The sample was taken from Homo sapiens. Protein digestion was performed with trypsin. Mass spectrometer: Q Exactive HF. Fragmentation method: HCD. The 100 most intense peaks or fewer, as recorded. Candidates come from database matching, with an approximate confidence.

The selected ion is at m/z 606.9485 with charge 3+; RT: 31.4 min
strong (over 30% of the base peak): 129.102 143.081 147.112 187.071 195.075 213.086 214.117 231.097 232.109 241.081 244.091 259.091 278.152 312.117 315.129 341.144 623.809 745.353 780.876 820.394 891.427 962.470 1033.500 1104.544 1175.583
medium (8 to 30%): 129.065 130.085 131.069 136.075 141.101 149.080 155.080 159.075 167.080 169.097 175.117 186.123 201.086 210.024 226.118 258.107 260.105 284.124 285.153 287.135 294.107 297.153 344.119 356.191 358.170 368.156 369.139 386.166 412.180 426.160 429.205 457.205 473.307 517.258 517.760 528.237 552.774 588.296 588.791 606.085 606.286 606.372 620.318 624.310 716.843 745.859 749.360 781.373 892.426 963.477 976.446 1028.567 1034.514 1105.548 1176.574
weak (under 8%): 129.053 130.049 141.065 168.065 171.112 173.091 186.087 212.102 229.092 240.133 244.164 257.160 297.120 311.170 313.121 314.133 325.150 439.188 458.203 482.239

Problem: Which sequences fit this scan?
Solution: EEAGGEAAAAAAAERGEMK
Chance of being right: 0.99

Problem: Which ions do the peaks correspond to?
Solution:
m/z 129.07: int AG
m/z 129.10: y1-18
m/z 130.09: y1-17
m/z 131.07: y2-17^2+
m/z 143.08: int AA
m/z 147.11: y1
m/z 159.08: int GE-28
m/z 173.09: int EA-28
m/z 186.09: int AGG
m/z 187.07: int GE
m/z 201.09: int EA
m/z 214.12: int AAA
m/z 231.10: a2
m/z 241.08: b2-18
m/z 244.09: int GGE
m/z 258.11: int EAG
m/z 259.09: b2
m/z 278.15: y2
m/z 285.15: int AAAA
m/z 312.12: b3-18
m/z 313.12: b3-18 M+1
m/z 315.13: int EAGG
m/z 369.14: b4-18
m/z 426.16: b5-18
m/z 517.26: y10^2+
m/z 517.76: y10^2+ M+1
m/z 552.77: y11^2+
m/z 588.30: y12^2+
m/z 620.32: y5
m/z 623.81: y13^2+
m/z 624.31: y13^2+ M+1
m/z 716.84: y15^2+
m/z 745.35: y16^2+
m/z 745.86: y16^2+ M+1
m/z 749.36: y6
m/z 780.88: y17^2+
m/z 781.37: y17^2+ M+1
m/z 820.39: y7
m/z 891.43: y8
m/z 892.43: y8 M+1
m/z 962.47: y9
m/z 963.48: y9 M+1
m/z 1033.50: y10
m/z 1104.54: y11
m/z 1105.55: y11 M+1
m/z 1175.58: y12